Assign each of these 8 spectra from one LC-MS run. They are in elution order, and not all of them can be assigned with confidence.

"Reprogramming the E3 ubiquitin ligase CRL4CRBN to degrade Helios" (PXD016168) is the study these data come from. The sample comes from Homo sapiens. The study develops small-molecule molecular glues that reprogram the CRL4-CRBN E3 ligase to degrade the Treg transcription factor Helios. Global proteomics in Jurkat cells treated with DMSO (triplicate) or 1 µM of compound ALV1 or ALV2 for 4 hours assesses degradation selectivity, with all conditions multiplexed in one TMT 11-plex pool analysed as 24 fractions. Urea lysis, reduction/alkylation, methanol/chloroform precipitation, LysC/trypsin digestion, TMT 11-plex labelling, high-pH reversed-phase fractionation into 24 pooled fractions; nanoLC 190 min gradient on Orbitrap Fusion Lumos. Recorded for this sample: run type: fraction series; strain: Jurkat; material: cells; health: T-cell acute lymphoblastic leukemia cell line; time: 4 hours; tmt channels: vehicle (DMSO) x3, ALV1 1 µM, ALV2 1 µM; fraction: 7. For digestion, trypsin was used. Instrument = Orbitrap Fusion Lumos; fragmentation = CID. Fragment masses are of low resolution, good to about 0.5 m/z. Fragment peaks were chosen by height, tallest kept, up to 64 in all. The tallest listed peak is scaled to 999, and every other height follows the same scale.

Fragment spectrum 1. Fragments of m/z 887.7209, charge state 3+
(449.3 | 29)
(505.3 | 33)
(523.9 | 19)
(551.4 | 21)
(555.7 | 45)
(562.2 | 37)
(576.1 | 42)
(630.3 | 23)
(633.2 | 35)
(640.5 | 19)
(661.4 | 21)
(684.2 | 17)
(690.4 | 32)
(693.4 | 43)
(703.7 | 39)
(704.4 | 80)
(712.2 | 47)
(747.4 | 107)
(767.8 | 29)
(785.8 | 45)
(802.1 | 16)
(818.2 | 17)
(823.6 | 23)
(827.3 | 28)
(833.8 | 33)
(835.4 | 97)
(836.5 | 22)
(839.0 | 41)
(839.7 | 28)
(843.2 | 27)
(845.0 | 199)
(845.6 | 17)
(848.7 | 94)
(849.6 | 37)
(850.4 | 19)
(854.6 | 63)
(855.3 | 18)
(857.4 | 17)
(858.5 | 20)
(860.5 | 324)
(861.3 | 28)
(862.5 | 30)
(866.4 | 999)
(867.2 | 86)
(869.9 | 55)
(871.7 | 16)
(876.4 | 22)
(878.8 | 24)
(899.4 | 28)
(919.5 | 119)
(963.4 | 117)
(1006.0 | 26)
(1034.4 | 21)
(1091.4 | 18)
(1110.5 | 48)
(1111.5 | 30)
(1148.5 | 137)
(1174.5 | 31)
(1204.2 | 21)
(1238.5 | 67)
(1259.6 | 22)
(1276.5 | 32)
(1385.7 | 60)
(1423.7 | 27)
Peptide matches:
  [TMT6plex]-M[Oxidation]QAQMQM[Dioxidation]QMQGGDGDGGALGHHV (prob. 50%)
  [TMT6plex]-M[Oxidation]QAQMQMQM[Dioxidation]QGGDGDGGALGHHV (prob. 30%)
The doubt is over which residue is modified.
Peak assignments (top candidate):
m/z 449.3: y4
m/z 505.3: b2
m/z 690.4: y7
m/z 747.4: y8
m/z 785.8: b11^2
m/z 835.4: b5
m/z 836.5: b5 isotope
m/z 848.7: b22^3
m/z 862.5: y9
m/z 919.5: y10
m/z 963.4: b6
m/z 1148.5: y13
m/z 1204.2: b21^2
m/z 1276.5: y14
m/z 1385.7: b9

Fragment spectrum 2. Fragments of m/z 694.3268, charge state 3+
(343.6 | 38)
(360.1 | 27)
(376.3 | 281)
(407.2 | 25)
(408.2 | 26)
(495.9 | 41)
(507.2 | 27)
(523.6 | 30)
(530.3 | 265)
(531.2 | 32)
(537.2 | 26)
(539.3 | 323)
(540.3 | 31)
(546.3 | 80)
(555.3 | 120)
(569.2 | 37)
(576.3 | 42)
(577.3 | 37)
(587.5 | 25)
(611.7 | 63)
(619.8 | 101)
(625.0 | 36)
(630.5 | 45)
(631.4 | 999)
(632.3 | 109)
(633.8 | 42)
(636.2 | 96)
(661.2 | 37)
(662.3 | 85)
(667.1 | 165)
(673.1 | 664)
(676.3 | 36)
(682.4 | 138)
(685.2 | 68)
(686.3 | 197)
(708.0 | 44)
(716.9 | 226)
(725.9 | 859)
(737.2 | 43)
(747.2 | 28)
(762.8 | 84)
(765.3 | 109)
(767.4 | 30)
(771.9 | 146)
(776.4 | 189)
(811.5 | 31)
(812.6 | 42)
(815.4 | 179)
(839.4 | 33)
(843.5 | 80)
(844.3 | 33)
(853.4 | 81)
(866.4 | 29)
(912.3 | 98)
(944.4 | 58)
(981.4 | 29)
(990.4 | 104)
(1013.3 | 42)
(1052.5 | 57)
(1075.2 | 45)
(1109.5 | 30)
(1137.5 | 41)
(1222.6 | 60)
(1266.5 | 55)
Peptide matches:
  [TMT6plex]-NSVTPDM[Dioxidation]MEEM[Oxidation]YK[TMT6plex] (prob. 70%)
  [TMT6plex]-NSVTPDMM[Dioxidation]EEM[Oxidation]YK[TMT6plex] (prob. 20%)
The doubt is over which residue is modified.
Peak assignments (top candidate):
m/z 376.3: y1
m/z 408.2: y4^2
m/z 530.3: b3
m/z 531.2: b3 isotope
m/z 539.3: y2
m/z 540.3: y2 isotope
m/z 569.2: b8^2
m/z 619.8: y7^2
m/z 631.4: b4
m/z 632.3: b4 isotope
m/z 633.8: b9^2
m/z 686.3: y3
m/z 716.9: y9-18^2
m/z 725.9: y9^2
m/z 762.8: b11-18^2
m/z 771.9: b11^2
m/z 776.4: y10^2
m/z 815.4: y4
m/z 843.5: b6
m/z 844.3: b6 isotope
m/z 853.4: b12^2
m/z 944.4: y5
m/z 1137.5: b8
m/z 1266.5: b9

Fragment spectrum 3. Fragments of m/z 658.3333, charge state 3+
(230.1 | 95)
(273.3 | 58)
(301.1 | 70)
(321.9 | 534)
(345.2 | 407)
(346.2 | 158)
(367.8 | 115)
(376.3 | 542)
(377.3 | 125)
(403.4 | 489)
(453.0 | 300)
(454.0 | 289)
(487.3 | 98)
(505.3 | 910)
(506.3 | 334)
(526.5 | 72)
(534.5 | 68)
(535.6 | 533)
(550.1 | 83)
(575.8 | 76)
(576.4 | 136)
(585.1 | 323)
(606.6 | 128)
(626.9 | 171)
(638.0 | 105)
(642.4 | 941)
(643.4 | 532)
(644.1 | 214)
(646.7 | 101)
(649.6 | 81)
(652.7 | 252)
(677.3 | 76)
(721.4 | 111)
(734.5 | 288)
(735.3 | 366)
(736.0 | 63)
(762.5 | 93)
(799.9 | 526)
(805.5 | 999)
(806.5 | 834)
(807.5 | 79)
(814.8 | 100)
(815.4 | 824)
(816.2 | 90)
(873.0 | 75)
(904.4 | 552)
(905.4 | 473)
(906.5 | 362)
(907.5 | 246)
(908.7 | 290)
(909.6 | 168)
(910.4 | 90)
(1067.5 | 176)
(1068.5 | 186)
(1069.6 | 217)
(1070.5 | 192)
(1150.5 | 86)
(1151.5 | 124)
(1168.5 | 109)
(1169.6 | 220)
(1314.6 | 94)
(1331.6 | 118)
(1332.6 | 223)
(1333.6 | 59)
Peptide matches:
  [TMT6plex]-N[Deamidated]C[Carbamidomethyl]TAGAVYTYHEK[TMT6plex] (prob. 85%)
Modifications: a TMT 6/10/11-plex tag on the N-terminus, deamidation on N1, carbamidomethylation on C2 and a TMT 6/10/11-plex tag on K13
Peak assignments:
m/z 321.9: y3^2
m/z 345.2: b1
m/z 367.8: b5^2
m/z 376.3: y1
m/z 377.3: y1 isotope
m/z 403.4: b6^2 or y4^2
m/z 453.0: b7^2
m/z 487.3: y2-18 or b2-18
m/z 505.3: y2
m/z 506.3: y2 isotope
m/z 526.5: y6-18^2
m/z 534.5: b8^2
m/z 535.6: y6^2
m/z 585.1: y7^2 or b9^2
m/z 642.4: y3
m/z 652.7: parent-18^3
m/z 677.3: b4
m/z 735.3: b11^2 or y11^2
m/z 805.5: y4
m/z 814.8: y12^2
m/z 904.4: b7
m/z 906.5: y5
m/z 907.5: y5 isotope
m/z 1067.5: b8
m/z 1069.6: y6
m/z 1151.5: b9-17 or y7-17
m/z 1168.5: b9 or y7
m/z 1314.6: b10-17
m/z 1331.6: b10

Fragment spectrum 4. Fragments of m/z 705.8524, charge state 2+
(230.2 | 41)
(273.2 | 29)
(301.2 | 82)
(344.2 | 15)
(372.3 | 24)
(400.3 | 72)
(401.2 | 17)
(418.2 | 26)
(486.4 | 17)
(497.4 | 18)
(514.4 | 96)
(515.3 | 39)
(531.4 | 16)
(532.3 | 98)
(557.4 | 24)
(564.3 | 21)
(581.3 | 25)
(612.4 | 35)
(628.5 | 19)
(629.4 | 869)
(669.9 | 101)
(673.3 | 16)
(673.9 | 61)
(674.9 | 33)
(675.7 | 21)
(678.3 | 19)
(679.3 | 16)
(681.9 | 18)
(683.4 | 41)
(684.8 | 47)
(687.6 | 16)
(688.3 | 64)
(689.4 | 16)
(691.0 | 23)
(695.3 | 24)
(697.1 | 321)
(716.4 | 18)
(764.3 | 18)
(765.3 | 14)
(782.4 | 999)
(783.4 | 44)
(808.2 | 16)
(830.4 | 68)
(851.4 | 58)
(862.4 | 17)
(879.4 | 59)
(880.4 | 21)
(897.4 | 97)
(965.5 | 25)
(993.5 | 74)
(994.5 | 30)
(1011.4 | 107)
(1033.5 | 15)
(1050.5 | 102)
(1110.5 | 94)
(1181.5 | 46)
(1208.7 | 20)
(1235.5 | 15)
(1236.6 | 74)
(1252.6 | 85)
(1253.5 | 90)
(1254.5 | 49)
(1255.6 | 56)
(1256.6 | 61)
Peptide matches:
  [TMT6plex]-AVNN[Deamidated]SNYGWR (prob. 99%)
Modifications: a TMT 6/10/11-plex tag on the N-terminus and deamidation on N4
Peak assignments:
m/z 273.2: a1
m/z 301.2: b1
m/z 372.3: a2
m/z 418.2: y3
m/z 514.4: b3
m/z 515.3: b3 isotope
m/z 564.3: y4-17
m/z 581.3: y4
m/z 612.4: b4-17
m/z 629.4: b4
m/z 688.3: a5
m/z 695.3: y5
m/z 697.1: parent-18^2
m/z 716.4: b5
m/z 764.3: y6-18
m/z 782.4: y6
m/z 783.4: y6 isotope
m/z 830.4: b6
m/z 879.4: y7-18
m/z 897.4: y7
m/z 965.5: a7
m/z 1011.4: y8
m/z 1033.5: b8-17
m/z 1050.5: b8
m/z 1110.5: y9
m/z 1208.7: a9
m/z 1236.6: b9

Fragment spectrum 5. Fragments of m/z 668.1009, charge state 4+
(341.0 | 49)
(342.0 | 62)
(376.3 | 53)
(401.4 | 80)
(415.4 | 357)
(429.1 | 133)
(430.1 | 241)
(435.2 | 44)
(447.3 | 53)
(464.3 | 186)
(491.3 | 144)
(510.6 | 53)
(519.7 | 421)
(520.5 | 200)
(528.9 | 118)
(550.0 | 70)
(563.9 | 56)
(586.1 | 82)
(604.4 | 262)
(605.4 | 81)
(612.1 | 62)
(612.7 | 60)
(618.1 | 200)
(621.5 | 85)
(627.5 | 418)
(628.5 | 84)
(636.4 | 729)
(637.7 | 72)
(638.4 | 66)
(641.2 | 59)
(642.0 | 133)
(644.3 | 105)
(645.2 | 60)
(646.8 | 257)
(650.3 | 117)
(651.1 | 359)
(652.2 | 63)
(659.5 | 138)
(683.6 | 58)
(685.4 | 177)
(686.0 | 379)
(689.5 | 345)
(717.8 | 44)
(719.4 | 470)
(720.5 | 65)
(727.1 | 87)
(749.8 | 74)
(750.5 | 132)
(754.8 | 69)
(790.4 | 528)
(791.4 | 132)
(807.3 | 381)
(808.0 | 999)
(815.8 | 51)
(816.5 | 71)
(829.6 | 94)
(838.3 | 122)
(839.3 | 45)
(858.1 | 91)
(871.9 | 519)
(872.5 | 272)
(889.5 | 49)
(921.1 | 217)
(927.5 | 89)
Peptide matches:
  [TMT6plex]-K[TMT6plex]LEPLSQ[Deamidated]DEDQHADLTQSR (prob. 55%)
  [TMT6plex]-K[TMT6plex]LEPLSQDEDQ[Deamidated]HADLTQSR (prob. 40%)
The doubt is over which residue is modified.
Peak assignments (top candidate):
m/z 415.4: b3^2
m/z 491.3: y4
m/z 586.1: y10^2
m/z 604.4: y5
m/z 605.4: y5 isotope
m/z 627.5: b12^3
m/z 650.3: y11^2
m/z 686.0: b8^2
m/z 719.4: y6
m/z 720.5: y6 isotope
m/z 750.5: b9^2
m/z 790.4: y7
m/z 791.4: y7 isotope
m/z 808.0: b10^2
m/z 815.8: y14^2
m/z 829.6: b3
m/z 871.9: b11^2
m/z 921.1: y16^2
m/z 927.5: y8

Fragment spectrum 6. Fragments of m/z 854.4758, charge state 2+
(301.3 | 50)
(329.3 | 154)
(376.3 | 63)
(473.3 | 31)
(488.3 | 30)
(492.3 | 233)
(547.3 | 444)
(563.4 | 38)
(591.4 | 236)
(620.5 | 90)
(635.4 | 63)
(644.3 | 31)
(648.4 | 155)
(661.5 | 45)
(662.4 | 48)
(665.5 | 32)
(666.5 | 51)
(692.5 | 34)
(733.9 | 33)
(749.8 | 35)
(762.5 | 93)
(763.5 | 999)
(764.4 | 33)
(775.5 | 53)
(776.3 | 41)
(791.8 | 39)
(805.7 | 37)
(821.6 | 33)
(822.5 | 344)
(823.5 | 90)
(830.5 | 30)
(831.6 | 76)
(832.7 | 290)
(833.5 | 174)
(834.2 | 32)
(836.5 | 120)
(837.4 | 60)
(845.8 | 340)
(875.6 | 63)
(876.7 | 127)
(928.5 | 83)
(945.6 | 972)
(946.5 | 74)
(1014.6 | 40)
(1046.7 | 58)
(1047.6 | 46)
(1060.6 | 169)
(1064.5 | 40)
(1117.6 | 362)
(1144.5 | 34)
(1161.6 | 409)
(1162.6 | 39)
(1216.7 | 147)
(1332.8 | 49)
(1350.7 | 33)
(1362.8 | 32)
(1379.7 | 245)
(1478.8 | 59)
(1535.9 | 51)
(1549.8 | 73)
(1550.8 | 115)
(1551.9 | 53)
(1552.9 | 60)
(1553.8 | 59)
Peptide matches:
  [TMT6plex]-VYVGNLGNN[Deamidated]GNK[TMT6plex] (prob. 90%)
  [TMT6plex]-VYVGN[Deamidated]LGNNGNK[TMT6plex] (prob. 10%)
The doubt is over which residue is modified.
Modifications: a TMT 6/10/11-plex tag on the N-terminus, deamidation on N9 and a TMT 6/10/11-plex tag on K12
Peak assignments (top candidate):
m/z 301.3: a1
m/z 329.3: b1
m/z 376.3: y1
m/z 473.3: y2-17
m/z 492.3: b2
m/z 547.3: y3
m/z 563.4: a3
m/z 591.4: b3
m/z 620.5: a4
m/z 644.3: y4-18
m/z 648.4: b4
m/z 662.4: y4
m/z 762.5: b5
m/z 833.5: y6
m/z 845.8: parent-18^2
m/z 875.6: b6
m/z 928.5: y7-18
m/z 1046.7: b8
m/z 1047.6: b8 isotope
m/z 1060.6: y8
m/z 1117.6: y9
m/z 1144.5: b9-17
m/z 1161.6: b9
m/z 1162.6: b9 isotope
m/z 1216.7: y10
m/z 1332.8: b11
m/z 1362.8: y11-17
m/z 1379.7: y11

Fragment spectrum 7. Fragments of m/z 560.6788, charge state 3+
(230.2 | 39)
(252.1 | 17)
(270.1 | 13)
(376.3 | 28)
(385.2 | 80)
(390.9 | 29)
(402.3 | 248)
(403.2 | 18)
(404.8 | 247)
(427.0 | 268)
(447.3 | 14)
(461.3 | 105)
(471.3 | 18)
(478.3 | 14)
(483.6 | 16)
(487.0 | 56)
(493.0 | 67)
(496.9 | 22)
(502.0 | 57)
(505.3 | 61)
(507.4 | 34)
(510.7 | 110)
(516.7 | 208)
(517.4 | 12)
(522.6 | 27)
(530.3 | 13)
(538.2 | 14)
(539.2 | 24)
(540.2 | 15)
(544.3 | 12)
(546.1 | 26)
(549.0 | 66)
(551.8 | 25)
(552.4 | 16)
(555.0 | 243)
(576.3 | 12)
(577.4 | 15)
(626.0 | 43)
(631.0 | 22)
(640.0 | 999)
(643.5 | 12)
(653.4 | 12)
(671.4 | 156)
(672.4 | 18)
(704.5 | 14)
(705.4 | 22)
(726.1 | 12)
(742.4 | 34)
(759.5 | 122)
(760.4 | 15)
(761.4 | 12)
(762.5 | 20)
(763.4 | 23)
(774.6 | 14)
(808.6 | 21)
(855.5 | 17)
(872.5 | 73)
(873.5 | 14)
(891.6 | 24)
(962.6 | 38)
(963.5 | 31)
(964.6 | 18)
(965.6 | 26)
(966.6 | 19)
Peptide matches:
  [TMT6plex]-GIGTLHLK[TMT6plex]PTAN (prob. 90%)
Modifications: a TMT 6/10/11-plex tag on the N-terminus and a TMT 6/10/11-plex tag on K8 | Specificity: one end was not made by the enzyme
Peak assignments:
m/z 385.2: y4-17
m/z 402.3: y4
m/z 403.2: y4 isotope
m/z 404.8: b6^2
m/z 427.0: b8^3
m/z 461.3: b7^2
m/z 505.3: y7^2
m/z 516.7: b11^3
m/z 555.0: parent-18^3
m/z 640.0: b8^2
m/z 671.4: b5
m/z 672.4: b5 isotope
m/z 742.4: y5-17
m/z 759.5: y5
m/z 760.4: y5 isotope
m/z 808.6: b6
m/z 872.5: y6
m/z 873.5: y6 isotope

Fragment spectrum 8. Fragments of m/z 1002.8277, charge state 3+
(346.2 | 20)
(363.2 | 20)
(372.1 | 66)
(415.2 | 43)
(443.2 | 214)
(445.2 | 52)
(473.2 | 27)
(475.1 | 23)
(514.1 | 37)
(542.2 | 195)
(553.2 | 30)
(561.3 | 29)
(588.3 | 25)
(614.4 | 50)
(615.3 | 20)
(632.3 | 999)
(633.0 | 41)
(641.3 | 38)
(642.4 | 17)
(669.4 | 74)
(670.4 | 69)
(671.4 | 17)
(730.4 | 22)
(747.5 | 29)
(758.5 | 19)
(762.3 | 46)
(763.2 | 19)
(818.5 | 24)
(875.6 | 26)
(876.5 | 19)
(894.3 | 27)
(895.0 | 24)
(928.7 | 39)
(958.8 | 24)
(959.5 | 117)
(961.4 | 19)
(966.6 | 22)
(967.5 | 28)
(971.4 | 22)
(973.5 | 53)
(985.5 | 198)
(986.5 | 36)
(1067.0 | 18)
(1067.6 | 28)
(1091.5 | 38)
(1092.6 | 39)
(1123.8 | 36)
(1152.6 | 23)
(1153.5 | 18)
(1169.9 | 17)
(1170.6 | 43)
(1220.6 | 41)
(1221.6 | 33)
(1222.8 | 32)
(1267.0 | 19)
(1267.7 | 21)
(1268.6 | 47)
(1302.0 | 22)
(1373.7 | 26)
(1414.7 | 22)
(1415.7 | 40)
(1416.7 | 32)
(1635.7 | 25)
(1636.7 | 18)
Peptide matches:
  [TMT6plex]-ATAPVPTVGEGYGYGHESELSQ[Deamidated]ASAAAR (prob. 85%)
Modifications: a TMT 6/10/11-plex tag on the N-terminus and deamidation on Q22
Peak assignments:
m/z 473.2: b3
m/z 542.2: a4
m/z 669.4: b5
m/z 762.3: y8
m/z 763.2: y8 isotope
m/z 875.6: y9
m/z 876.5: y9 isotope
m/z 958.8: b17^2
m/z 966.6: b8
m/z 1091.5: y11
m/z 1152.6: b10
m/z 1153.5: b10 isotope
m/z 1220.6: y12
m/z 1221.6: y12 isotope
m/z 1267.7: y25^2
m/z 1414.7: y14